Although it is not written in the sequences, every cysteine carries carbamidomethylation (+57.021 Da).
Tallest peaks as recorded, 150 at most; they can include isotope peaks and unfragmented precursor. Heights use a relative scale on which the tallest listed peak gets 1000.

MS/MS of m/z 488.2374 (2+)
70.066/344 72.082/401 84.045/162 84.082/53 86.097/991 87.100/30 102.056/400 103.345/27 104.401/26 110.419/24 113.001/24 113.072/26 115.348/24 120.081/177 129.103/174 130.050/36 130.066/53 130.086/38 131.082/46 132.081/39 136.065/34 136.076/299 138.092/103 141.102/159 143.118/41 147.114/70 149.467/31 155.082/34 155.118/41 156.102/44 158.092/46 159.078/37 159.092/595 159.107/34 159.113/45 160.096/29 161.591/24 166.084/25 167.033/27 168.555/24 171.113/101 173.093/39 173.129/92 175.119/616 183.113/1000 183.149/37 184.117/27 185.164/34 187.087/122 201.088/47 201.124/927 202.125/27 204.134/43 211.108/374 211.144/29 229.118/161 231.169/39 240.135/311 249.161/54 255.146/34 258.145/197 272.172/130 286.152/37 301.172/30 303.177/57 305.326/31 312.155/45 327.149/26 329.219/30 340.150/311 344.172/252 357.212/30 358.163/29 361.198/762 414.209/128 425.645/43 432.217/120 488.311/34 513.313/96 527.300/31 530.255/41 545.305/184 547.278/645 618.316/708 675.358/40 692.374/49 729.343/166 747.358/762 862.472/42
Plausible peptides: {"EVEAWWR": 0.98}
Elemental formula: C46H62N12O12 | Calculated monoisotopic mass: 974.4610 Da | Mass error: -0.8 ppm | Cleavages seen: 5 of 6 | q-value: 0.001 | Neutral mass: 974.460 Da
Peak labels: 72.082 = Imm-V | 84.045 = Imm-E-18 | 102.056 = a1 | 158.092 = y1-17 | 159.092 = Imm-W | 160.096 = Imm-W 13C | 173.093 = int(EA-28) | 175.119 = y1 | 201.088 = int(EA) | 201.124 = a2 | 202.125 = a2 13C | 211.108 = b2-18 | 229.118 = b2 | 340.150 = b3-18 | 344.172 = y2-17 | 358.163 = b3 | 361.198 = y2 | 530.255 = y3-17 | 547.278 = y3 | 618.316 = y4 | 729.343 = y5-18 | 747.358 = y5

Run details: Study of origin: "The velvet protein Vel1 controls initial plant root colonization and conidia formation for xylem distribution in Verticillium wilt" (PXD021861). The sample was taken from Verticillium dahliae JR2. The sample: strain: JR2; material: mycelium; medium: potato dextrose medium; time: 72 h growth; extract: GFP-Trap affinity pull-down. The protease here was trypsin. Tandem mass spectra were obtained on Q Exactive HF. Fragments with a clear isotope pattern were recalculated as singly charged ions.